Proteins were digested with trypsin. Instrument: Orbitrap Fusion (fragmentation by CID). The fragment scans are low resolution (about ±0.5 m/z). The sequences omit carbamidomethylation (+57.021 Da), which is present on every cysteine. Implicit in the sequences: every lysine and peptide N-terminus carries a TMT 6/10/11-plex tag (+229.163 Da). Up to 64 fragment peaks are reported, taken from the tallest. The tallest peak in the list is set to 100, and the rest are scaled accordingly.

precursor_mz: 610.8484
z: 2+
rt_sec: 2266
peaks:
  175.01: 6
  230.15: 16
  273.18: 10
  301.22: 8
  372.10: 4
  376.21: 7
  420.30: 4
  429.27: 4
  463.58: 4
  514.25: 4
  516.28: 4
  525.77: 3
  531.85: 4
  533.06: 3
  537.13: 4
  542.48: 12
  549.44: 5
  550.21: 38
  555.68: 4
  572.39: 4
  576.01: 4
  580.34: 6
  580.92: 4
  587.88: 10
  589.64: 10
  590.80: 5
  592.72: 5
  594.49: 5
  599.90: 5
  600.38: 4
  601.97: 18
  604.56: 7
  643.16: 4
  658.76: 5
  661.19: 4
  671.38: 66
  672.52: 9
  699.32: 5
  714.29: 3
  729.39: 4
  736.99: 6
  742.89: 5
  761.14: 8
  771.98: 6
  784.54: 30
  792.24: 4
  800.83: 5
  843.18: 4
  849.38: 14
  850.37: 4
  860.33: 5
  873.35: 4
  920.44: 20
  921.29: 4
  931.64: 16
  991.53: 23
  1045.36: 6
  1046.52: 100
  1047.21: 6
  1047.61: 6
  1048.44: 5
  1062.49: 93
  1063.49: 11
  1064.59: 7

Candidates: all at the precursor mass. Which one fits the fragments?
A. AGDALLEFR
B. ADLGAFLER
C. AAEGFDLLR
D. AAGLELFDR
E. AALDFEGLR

The answer is D, AAGLELFDR.

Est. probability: 99%
Fragment matches:
m/z 175.01: y1
m/z 273.18: a1
m/z 301.22: b1
m/z 372.10: b2
m/z 429.27: b3
m/z 542.48: b4
m/z 550.21: y4
m/z 601.97: parent-H2O++
m/z 671.38: b5
m/z 672.52: b5 iso1
m/z 784.54: b6
m/z 849.38: y7
m/z 850.37: y7 iso1
m/z 920.44: y8
m/z 921.29: y8 iso1
m/z 931.64: b7
m/z 1046.52: b8